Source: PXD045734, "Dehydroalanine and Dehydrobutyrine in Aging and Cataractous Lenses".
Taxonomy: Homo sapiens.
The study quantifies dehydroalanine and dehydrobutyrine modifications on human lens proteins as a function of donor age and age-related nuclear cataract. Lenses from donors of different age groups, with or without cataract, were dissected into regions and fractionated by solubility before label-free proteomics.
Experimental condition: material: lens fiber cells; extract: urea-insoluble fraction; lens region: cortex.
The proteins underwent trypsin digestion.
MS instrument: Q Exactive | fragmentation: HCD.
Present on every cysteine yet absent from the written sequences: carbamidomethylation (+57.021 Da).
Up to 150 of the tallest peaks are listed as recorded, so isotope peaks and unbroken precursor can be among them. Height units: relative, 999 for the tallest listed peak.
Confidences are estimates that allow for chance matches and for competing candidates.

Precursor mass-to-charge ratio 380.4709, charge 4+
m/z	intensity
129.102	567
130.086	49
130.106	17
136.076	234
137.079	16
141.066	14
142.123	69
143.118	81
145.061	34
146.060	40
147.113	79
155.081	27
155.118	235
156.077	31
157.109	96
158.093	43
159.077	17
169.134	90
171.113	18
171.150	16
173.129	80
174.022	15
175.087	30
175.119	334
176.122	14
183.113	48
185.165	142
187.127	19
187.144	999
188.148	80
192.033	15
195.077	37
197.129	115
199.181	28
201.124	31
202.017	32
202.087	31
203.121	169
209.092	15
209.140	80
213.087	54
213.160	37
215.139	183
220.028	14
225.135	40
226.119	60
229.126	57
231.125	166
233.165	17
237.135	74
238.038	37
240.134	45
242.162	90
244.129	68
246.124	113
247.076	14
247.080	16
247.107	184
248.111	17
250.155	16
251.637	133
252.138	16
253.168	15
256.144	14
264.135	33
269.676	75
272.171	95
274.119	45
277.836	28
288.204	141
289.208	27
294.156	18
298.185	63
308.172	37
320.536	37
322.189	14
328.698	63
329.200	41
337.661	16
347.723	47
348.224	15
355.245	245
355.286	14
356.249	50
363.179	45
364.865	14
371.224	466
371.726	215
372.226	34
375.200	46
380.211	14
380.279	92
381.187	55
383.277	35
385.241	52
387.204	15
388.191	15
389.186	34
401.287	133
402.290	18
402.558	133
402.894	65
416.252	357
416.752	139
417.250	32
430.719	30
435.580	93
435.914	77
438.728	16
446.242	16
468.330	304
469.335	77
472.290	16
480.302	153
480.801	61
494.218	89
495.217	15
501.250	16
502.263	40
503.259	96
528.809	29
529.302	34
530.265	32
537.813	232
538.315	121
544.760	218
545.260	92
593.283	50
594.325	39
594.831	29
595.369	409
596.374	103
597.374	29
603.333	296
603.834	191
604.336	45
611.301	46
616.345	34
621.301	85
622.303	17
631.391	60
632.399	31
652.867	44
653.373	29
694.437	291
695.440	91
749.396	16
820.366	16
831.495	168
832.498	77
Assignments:
175.119 y(1) +R
288.204 y(2) +L
401.287 y(3) +L
269.676 y(4)(2+) +H
595.369 y(5) +G
298.185 y(5)(2+)
694.437 y(6) +V
347.723 y(6)(2+)
831.495 y(7) +H
416.252 y(7)(2+)
277.836 y(7)(3+)
480.302 y(8)(2+) +K
320.536 y(8)(3+)
537.813 y(9)(2+) +N[Deamidated]
603.333 y(10)(2+) +M
402.558 y(10)(3+)
652.867 y(11)(2+) +V
435.580 y(11)(3+)
215.139 b(2) +TL
157.109 y(1)-H2O
158.093 y(1)-NH3
383.277 y(3)-H2O
529.302 y(9)-NH3(2+)
197.129 b(2)-H2O
187.144 a(2)
185.165 int. LV-CO
209.140 int. HV-CO
213.160 int. LV
237.135 int. HV
244.129 int. N[Deamidated]K
247.076 int. MN[Deamidated]
294.156 int. HVG
308.172 int. GHL
381.187 int. N[Deamidated]KH
176.122 y(1) M+1
188.148 a(2) M+1
289.208 y(2) M+1
348.224 y(6)(2+) M+1
402.290 y(3) M+1
402.894 y(10)(3+) M+1
416.752 y(7)(2+) M+1
417.250 y(7)(2+) M+2
435.914 y(11)(3+) M+1
480.801 y(8)(2+) M+1
538.315 y(9)(2+) M+1
596.374 y(5) M+1
597.374 y(5) M+2
603.834 y(10)(2+) M+1
604.336 y(10)(2+) M+2
653.373 y(11)(2+) M+1
695.440 y(6) M+1
832.498 y(7) M+1
Putative peptide: TLVMN[Deamidated]KHVGHLLR, probability 98%
Modifications: deamidation on N5
Formula: C67H115N21O17S
Precursor mass error: +2.9 ppm
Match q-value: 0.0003
Protein: Glutathione synthetase (GSS, P48637)
Protein positions: 438-450